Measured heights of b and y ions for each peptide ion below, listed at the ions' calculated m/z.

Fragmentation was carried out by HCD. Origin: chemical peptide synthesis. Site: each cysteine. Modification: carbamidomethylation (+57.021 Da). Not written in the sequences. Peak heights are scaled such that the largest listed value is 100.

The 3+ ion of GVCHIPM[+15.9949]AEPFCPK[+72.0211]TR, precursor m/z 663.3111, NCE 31
<p m="573.336" h="100"/>(y4)  <p m="175.119" h="71"/>(y1)  <p m="589.287" h="12"/>(y9++)
<p m="664.324" h="10"/>(b6)  <p m="1108.491" h="10"/>(b10)  <p m="276.167" h="9"/>(y2)
<p m="367.187" h="6"/>(y5++)  <p m="489.247" h="5"/>(y7++)  <p m="567.271" h="5"/>(b5)
<p m="553.769" h="3"/>(y8++)  <p m="811.359" h="3"/>(b7)  <p m="882.396" h="3"/>(b8)
<p m="476.283" h="1"/>(y3)

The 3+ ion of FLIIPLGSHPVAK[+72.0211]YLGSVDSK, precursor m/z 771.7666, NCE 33
<p m="261.160" h="100"/>(b2)  <p m="913.986" h="71"/>(y17++)  <p m="1335.715" h="43"/>(y12)
<p m="374.244" h="38"/>(b3)  <p m="234.145" h="23"/>(y2)  <p m="592.294" h="15"/>(y6)
<p m="349.172" h="13"/>(y3)  <p m="970.528" h="12"/>(y18++)  <p m="868.441" h="9"/>(y8)
<p m="705.378" h="9"/>(y7)  <p m="1139.594" h="9"/>(y10)  <p m="147.113" h="8"/>(y1)
<p m="736.891" h="7"/>(y13++)  <p m="865.460" h="5"/>(y16++)  <p m="535.272" h="5"/>(y5)
<p m="1068.557" h="5"/>(y9)  <p m="808.918" h="4"/>(y15++)  <p m="1027.070" h="4"/>(y19++)
<p m="448.240" h="4"/>(y4)  <p m="1616.828" h="2"/>(y15)  <p m="1238.663" h="2"/>(y11)
<p m="1472.774" h="2"/>(y13)  <p m="487.328" h="2"/>(b4)  <p m="1826.965" h="2"/>(y17)

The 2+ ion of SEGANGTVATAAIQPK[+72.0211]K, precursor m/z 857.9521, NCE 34
<p m="444.282" h="100"/>(y3)  <p m="999.583" h="36"/>(y9)  <p m="274.103" h="21"/>(b3)
<p m="1098.652" h="18"/>(y10)  <p m="928.546" h="16"/>(y8)  <p m="1256.721" h="13"/>(y12)
<p m="1370.764" h="10"/>(y13)  <p m="572.340" h="9"/>(y4)  <p m="756.461" h="9"/>(y6)
<p m="347.229" h="8"/>(y2)  <p m="827.499" h="8"/>(y7)  <p m="147.113" h="8"/>(y1)
<p m="217.082" h="8"/>(b2)  <p m="685.424" h="8"/>(y5)  <p m="1199.699" h="6"/>(y11)
<p m="345.140" h="5"/>(b4)